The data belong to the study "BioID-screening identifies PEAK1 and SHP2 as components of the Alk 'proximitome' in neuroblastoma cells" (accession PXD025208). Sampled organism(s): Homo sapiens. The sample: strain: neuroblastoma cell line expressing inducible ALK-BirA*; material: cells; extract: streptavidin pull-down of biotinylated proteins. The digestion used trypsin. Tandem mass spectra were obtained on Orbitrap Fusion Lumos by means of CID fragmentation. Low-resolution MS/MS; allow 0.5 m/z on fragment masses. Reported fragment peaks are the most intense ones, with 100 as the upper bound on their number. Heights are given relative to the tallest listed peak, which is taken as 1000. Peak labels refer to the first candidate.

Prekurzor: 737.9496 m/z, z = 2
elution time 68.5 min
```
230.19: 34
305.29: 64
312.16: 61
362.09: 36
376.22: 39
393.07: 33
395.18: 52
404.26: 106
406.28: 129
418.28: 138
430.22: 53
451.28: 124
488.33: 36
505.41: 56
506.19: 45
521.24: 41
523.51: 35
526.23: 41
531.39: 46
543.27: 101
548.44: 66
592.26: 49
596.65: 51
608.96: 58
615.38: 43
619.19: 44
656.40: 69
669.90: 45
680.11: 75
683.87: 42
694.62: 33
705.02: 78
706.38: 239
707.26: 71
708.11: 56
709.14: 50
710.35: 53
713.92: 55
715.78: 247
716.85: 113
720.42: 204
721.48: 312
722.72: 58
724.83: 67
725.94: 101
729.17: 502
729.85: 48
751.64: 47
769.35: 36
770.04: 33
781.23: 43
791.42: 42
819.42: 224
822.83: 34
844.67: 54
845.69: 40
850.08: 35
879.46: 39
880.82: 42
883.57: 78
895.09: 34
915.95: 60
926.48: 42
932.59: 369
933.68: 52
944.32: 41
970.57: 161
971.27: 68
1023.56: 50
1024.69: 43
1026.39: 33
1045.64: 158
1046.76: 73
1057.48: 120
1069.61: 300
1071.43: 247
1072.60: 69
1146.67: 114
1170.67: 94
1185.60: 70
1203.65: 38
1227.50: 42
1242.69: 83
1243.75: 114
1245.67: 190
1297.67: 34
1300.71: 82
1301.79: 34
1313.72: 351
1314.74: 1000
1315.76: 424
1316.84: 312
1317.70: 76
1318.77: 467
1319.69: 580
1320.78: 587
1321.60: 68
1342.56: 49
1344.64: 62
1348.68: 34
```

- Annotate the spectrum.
  y3-NH3 (312.16); b1 (406.28); y4 (430.22); b2 (505.41); y5 (543.27); b3 (592.26); y6 (656.40); b4 (706.38); b4+i (707.26); prec-H2O^2 (729.17); b5 (819.42); y8 (883.57); b6 (932.59); b6+i (933.68); y9 (970.57); b7 (1045.64); b7+i (1046.76); y10 (1069.61); b8 (1146.67); b9-H2O (1185.60); b9 (1203.65); b10 (1300.71); b10+i (1301.79)

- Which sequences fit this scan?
    (tmtpro)-TVSNLILTGPR, probability 0.99